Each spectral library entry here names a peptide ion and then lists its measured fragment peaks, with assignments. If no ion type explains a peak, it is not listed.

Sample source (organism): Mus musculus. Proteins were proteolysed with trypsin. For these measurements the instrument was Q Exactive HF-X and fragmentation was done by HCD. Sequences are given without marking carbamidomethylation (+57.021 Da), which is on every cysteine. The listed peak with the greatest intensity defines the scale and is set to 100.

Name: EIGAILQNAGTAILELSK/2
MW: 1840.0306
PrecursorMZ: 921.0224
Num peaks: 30
101.072 16 imm. Q
129.103 23 y1-H2O
147.113 23 y1
215.140 21 a2
225.125 13 b2-H2O
234.146 29 y2
242.150 44 int. LQ
243.133 15 b2
282.145 22 b3-H2O
300.156 29 b3
347.229 24 y3
353.182 80 b4-H2O
355.235 17 int. ILQ
371.193 100 b4
456.280 37 a5
466.265 47 b5-H2O
476.273 15 y4
484.277 48 b5
579.347 14 b6-H2O
589.359 41 y5
702.437 17 y6
725.414 17 b7
910.495 35 b9
914.514 18 y9-NH3
931.549 56 y9
1002.589 37 y10
1116.635 72 y11
1227.651 35 y12-NH3
1244.687 60 y12
1357.761 86 y13
Probability: 0.99

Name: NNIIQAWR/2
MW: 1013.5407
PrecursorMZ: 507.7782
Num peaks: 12
101.072 27 imm. Q
159.092 8 imm. W
175.119 36 y1
212.067 24 b2-NH3
229.093 77 b2
313.186 8 int. IQA
325.150 11 b3-NH3
342.176 28 b3
432.234 21 y3
560.294 58 y4
673.379 100 y5
786.463 35 y6
Probability: 0.99

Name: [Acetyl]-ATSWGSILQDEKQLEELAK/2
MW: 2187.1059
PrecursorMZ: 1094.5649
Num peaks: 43
101.072 21 imm. Q
129.103 48 y1-H2O
130.087 19 y1-NH3
147.113 55 y1
159.092 83 imm. W
197.092 20 b2-H2O
200.141 19 y2-H2O
215.103 22 b2
218.150 72 y2
284.124 89 b3-H2O
302.135 93 b3
331.235 49 y3
460.279 30 y4
470.204 74 b4-H2O
488.212 52 b4
527.221 15 b5-H2O
545.234 79 b5
589.325 36 y5
614.249 86 b6-H2O
632.270 54 b6
702.400 23 y6
722.399 25 y12^2
727.339 100 b7-H2O
745.365 27 b7
822.448 34 y14^2
830.461 31 y7
850.957 34 y15^2
858.437 18 b8
944.008 41 y16^2
958.553 29 y8
987.515 43 y17^2
1038.044 22 y18^2
1038.547 45 y18^2+i
1085.568 54 p-H2O^2
1086.050 69 p-NH3^2
1087.602 40 y9
1202.629 59 y10
1313.675 17 y11-NH3
1330.686 59 y11
1443.774 83 y12
1486.728 17 b13
1700.917 31 y15
1701.913 40 y15+i
Probability: 0.99

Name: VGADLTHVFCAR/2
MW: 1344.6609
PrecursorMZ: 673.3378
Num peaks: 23
110.072 42 imm. H
120.081 60 imm. F
129.103 100 a2
133.043 9 imm. C(cam)
157.098 15 b2
175.119 30 y1
244.091 9 int. GAD
343.161 21 b4
357.176 10 int. GADL
395.195 11 y6^2
445.717 11 y7^2
502.265 15 y8^2
553.255 39 y4
559.774 11 y9^2
595.289 11 y10^2
623.805 32 y11^2
652.325 36 y5
664.335 16 p-H2O^2
694.348 10 b7
789.384 61 y6
890.431 49 y7
1003.518 14 y8
1118.555 10 y9
Probability: 0.99